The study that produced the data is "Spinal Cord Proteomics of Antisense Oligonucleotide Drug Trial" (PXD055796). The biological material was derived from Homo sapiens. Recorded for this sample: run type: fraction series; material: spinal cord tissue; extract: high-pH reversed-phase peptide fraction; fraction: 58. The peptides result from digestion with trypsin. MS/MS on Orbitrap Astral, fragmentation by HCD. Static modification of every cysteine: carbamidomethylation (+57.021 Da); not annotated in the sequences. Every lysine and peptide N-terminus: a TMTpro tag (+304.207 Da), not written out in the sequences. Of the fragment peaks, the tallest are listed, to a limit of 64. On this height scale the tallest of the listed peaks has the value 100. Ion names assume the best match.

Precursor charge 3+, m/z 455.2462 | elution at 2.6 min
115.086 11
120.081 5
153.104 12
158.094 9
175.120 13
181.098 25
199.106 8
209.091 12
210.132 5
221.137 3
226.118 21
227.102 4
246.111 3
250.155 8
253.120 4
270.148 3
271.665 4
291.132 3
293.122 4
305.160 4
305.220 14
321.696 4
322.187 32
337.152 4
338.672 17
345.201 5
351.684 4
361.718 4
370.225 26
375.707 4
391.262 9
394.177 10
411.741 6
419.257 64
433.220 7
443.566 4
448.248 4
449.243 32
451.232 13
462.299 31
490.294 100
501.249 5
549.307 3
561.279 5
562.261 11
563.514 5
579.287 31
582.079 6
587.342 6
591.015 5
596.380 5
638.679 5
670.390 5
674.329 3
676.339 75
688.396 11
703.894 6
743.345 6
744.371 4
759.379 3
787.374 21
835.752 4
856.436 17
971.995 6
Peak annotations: 490.294 -> b2+, 676.339 -> y5+, 419.257 -> b1+, 449.243 -> precursor-H2O+++, 322.187 -> y2+, 579.287 -> y4+, 462.299 -> a2+, 181.098 -> int. PT-H2O, 226.118 -> y3++, 856.436 -> y7-H2O+, 338.672 -> y5++, 451.232 -> y3+, 175.120 -> y1+, 688.396 -> b4+, 562.261 -> y4-NH3+, 391.262 -> a1+, 158.094 -> y1-NH3+, 199.106 -> int. PT, 433.220 -> y3-H2O+, 587.342 -> b3+, 561.279 -> y4-H2O+, 670.390 -> b4-H2O+, 120.081 -> imm F, 305.160 -> y2-NH3+, 759.379 -> y6-H2O+
Putative IDs: {"NAPTPQEFR": 0.99}
PTMs: only the fixed ones; Theoretical neutral mass: 1362.7217 Da; Precursor error: -3.6 ppm; Matched intensity: 69%; Bonds covered: 8 of 8; Protein's organism: Homo sapiens